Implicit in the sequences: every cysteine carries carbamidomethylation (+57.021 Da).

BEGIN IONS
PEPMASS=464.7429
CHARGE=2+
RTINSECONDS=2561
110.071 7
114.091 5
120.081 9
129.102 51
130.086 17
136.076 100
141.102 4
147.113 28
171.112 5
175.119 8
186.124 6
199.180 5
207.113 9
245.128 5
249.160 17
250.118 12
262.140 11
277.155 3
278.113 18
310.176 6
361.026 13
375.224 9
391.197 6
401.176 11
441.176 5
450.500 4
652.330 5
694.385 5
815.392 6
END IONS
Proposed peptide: LYNYLDK, very high
Mods: none | Elemental formula: C44H65N9O13 | Explained intensity: 74% | Neutral mass: 927.471 Da
Ion assignments:
- y1, 147.113
- y2, 262.140
- y3, 375.224
- y5, 652.330
- y6, 815.392
- b2, 277.155
- b3, 391.197
- y1-H2O, 129.102
- y1-NH3, 130.086
- a2, 249.160
- YN-CO internal, 250.118
- YN internal, 278.113
- YNY internal, 441.176
- imm(Y), 136.076

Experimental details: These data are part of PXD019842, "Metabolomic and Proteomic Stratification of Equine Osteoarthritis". The specimen is from Equus caballus. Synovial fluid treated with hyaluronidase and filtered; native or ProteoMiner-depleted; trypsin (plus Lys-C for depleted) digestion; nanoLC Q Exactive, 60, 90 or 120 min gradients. The enzyme used for digestion was trypsin. What were the spectra measured on? Q Exactive.